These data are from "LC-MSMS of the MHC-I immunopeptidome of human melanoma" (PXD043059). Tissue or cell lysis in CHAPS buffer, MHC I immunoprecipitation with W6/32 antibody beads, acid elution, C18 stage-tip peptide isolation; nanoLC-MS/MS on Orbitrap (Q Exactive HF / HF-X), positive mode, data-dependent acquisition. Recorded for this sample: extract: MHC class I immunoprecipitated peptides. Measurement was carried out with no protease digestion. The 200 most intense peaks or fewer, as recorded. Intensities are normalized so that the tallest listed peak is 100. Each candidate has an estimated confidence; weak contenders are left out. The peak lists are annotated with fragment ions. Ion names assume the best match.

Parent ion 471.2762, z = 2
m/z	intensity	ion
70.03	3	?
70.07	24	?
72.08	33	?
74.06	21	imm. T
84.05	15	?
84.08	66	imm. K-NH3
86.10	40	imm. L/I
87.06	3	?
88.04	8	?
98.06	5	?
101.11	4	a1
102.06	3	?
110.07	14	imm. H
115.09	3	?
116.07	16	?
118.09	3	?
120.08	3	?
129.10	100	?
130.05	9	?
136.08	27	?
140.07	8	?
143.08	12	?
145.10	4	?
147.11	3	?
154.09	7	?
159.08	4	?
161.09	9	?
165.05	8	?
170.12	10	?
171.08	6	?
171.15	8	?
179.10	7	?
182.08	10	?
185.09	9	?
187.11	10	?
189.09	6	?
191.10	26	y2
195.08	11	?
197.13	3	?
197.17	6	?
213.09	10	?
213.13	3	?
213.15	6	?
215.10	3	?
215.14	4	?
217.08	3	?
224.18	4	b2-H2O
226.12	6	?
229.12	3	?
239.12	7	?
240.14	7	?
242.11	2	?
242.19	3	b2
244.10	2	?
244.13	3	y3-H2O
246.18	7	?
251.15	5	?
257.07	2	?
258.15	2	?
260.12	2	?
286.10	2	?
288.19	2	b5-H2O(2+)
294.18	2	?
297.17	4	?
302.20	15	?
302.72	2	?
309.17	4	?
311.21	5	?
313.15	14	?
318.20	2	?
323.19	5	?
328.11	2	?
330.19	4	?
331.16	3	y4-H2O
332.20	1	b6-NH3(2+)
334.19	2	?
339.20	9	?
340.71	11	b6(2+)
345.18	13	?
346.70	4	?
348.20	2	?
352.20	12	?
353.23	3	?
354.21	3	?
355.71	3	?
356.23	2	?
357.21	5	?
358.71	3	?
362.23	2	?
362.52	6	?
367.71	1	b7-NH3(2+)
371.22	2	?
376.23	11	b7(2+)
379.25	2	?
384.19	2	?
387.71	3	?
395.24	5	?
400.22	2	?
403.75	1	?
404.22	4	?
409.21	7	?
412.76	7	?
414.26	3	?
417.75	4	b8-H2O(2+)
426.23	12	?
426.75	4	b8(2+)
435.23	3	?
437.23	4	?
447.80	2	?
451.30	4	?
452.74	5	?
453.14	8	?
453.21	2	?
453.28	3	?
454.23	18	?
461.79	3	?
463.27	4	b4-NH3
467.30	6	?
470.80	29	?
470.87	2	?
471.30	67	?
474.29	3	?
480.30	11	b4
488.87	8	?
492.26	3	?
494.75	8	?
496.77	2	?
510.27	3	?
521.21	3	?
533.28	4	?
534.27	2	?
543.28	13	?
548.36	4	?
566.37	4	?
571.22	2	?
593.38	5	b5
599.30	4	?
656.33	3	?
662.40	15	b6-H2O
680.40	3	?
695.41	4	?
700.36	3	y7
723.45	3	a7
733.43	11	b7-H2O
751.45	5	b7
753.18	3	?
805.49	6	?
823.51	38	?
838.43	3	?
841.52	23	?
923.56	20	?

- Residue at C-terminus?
  A, that is, alanine.

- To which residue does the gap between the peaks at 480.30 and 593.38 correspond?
  The residue matching the gap of 113.08 is leucine or isoleucine (L/I), residue mass 113.08.

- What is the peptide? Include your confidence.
  KLTHISATA (prob. 99%)

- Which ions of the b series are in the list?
  b2, b4, b5, b6, b7 and b8.